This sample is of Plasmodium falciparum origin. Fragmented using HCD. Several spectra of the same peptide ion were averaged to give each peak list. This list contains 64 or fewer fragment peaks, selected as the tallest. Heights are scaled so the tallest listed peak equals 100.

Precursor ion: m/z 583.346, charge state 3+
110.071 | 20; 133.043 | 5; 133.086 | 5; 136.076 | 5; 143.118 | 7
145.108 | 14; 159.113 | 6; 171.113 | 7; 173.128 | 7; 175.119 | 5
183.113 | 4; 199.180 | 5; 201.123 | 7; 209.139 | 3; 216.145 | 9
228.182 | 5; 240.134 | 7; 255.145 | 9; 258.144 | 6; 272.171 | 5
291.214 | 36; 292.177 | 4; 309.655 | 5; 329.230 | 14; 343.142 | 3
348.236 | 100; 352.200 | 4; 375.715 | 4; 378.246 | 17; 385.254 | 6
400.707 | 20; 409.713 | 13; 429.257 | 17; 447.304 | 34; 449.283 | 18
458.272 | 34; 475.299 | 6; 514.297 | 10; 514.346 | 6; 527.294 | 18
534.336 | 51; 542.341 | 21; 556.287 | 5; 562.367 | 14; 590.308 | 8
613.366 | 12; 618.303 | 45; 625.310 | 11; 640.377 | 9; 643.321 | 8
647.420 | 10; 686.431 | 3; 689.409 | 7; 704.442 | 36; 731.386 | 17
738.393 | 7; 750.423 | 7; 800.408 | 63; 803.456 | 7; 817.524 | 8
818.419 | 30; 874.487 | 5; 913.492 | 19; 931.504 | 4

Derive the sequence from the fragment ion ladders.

Converting the precursor at m/z 583.346 (3+) to neutral mass gives 1747.016 Da.

Reading from the C-terminal end, the y series starts at water plus a proton (19.018):
y1 291.214: +272.196 = K(+144.10)
y2 348.236: +57.022 = G
y3 447.304: +99.068 = V
y4 534.336: +87.032 = S
y5 647.420: +113.084 = L/I
y6 704.442: +57.022 = G
y7 817.524: +113.082 = L/I
From the end of the y ladder to the whole peptide (MH+): 930.50 = a gap, not read here

b series, read from the N-terminus, beginning at a proton (1.007):
b1 216.145: +215.138 = A with the terminal +144.10
b2 329.230: +113.085 = L/I
b3 458.272: +129.042 = E
b? 618.303: +160.031 = a gap (could be C + G, in either order)
b? 731.386: +113.083 = L/I
b? 818.419: +87.033 = S
b? 931.504: +113.085 = L/I

Sequence with mass gaps: (itraq4)-ALE[160.031]LSLLGLSVGK(itraq4). I and L are not distinguished.

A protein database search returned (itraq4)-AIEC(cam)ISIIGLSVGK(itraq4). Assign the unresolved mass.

160.031 = C(cam) (calculated 160.031)
The whole peptide comes to 1747.016 Da, against 1747.016 measured.

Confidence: 99%
Labelled peaks: 133.043 is imm(C(cam)), 143.118 is internal-IG-28, 145.108 is tag ion, 171.113 is internal-IG, 173.128 is internal-IS-28, 183.113 is internal-IS-18, 201.123 is internal-IS, 216.145 is b1, 240.134 is internal-GLS-18, 258.144 is internal-GLS, 291.214 is y1, 329.230 is b2, 348.236 is y2, 447.304 is y3, 458.272 is b3, 534.336 is y4, 590.308 is a4, 618.303 is b4, 647.420 is y5, 686.431 is y6-18, 704.442 is y6, 731.386 is b5, 800.408 is b6-18, 817.524 is y7, 818.419 is b6, 913.492 is b7-18, 931.504 is b7